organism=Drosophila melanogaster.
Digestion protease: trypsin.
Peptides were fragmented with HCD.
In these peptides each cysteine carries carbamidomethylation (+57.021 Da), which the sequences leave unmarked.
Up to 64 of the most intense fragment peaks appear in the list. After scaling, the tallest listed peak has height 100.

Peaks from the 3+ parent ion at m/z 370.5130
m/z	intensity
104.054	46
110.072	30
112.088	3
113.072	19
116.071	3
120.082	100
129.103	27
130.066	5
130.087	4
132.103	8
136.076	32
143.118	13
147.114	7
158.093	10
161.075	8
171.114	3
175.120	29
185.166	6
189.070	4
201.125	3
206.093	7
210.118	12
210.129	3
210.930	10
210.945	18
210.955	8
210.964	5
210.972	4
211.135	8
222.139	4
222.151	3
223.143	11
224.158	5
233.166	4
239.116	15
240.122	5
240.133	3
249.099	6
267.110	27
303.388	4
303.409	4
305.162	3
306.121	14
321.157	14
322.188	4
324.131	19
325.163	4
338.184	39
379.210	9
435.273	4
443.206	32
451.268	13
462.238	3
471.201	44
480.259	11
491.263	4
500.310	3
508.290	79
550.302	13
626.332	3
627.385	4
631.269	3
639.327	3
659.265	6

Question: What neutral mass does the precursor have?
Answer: It is 1108.517 Da, since (m/z − 1.00728) × 3 gives that value.

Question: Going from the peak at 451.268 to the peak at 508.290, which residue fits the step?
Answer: The spacing comes out at 57.022. That corresponds to glycine (G), residue mass 57.021.

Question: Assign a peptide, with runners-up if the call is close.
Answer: HEGFMGLYR
Estimated probability: 99%
Lower-ranked matches: none found

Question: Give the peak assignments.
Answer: 104.054: immonium M; 110.072: immonium H; 112.088: immonium R-NH3; 120.082: immonium F; 136.076: immonium Y; 143.118: GL-CO internal; 158.093: y1-NH3+; 161.075: MG-CO internal; 171.114: GL internal; 175.120: y1+; 189.070: MG internal; 239.116: a2+; 249.099: b2-H2O+; 267.110: b2+; 306.121: b3-H2O+; 321.157: y2-NH3+; 324.131: b3+; 338.184: y2+; 443.206: a4+; 451.268: y3+; 471.201: b4+; 491.263: y4-NH3+; 508.290: y4+; 631.269: a6+; 639.327: y5+; 659.265: b6+